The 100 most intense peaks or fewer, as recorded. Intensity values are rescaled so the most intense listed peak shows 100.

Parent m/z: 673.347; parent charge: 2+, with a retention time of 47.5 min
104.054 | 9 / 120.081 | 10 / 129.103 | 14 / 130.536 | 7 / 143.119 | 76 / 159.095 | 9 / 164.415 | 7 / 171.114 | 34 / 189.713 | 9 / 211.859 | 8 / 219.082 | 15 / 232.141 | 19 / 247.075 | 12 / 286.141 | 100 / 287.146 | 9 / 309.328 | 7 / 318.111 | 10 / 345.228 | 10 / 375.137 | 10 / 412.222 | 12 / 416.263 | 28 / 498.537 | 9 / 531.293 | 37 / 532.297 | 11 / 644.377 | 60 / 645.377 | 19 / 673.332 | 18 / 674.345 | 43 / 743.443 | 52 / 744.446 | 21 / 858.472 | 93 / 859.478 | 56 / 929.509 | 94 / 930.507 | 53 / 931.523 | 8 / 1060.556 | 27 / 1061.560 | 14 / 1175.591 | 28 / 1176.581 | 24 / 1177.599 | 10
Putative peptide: GLDMADVLDALGR [0.99]
PTMs: none
Backbone bonds with an ion: 10 of 12
Neutral mass: 1344.679 Da
Stretches of unproven order: G1-L2, G12-R13
What each peak is:
104.054	immonium M
143.119	a2
171.114	b2
219.082	int DM-CO
232.141	y2
247.075	int DM
286.141	b3
287.146	b3 isotope
318.111	int DMA
345.228	y3
416.263	y4
531.293	y5
532.297	y5 isotope
644.377	y6
645.377	y6 isotope
743.443	y7
744.446	y7 isotope
858.472	y8
859.478	y8 isotope
929.509	y9
930.507	y9 isotope
1060.556	y10
1061.560	y10 isotope
1175.591	y11

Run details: Recorded for this sample: material: cells; genotype: wild type; treatment: electron donor: methanol; dose: 20 mM; medium: sulfate basal medium with cobalt and vitamin B12; time: mid-exponential phase. Enzymatic digestion was performed using trypsin. The measurements used Orbitrap Exploris 480 as the mass spectrometer and HCD for fragmentation.